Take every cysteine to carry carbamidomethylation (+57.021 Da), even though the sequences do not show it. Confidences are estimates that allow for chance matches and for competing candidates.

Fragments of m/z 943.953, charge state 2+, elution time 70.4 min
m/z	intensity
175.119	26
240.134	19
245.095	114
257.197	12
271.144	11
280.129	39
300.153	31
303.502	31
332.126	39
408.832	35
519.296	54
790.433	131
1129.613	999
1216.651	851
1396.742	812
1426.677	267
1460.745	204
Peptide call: (-17.03)-QAPM(+15.99)PM(+15.99)SPLESLASSAVR
Match confidence: 90%
Modifications: cyclisation to pyroglutamate on the N-terminus, oxidation on M4 and oxidation on M6
Chemical formula: C79H131N21O28S2
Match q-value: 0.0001
From protein: Pyruvate kinase (CHLRE_12g533550v5, A8IVR6)
Protein positions: 369-386
Order not shown by the fragments: Q1-P3, P5-M6, P8-E10, S11-A13, S14-V17
Identified fragments:
1129.61  y11
1216.65  y12
1396.74  y14-64
1460.75  y14
790.43  y8
245.10  internal PM(+15.99)
519.30  y5
332.13  internal PM(+15.99)S
280.13  b3
175.12  y1

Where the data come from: Sample from Chlamydomonas reinhardtii. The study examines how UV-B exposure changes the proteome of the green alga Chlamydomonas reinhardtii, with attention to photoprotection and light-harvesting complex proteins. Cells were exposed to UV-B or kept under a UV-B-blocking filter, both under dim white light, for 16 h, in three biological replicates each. Recorded for this sample: material: cells, membrane-enriched pellet; treatment: control (UV-B blocked); time: 16 h; medium: High Salt Medium. The proteins had been digested by trypsin. Measured on Q Exactive HF.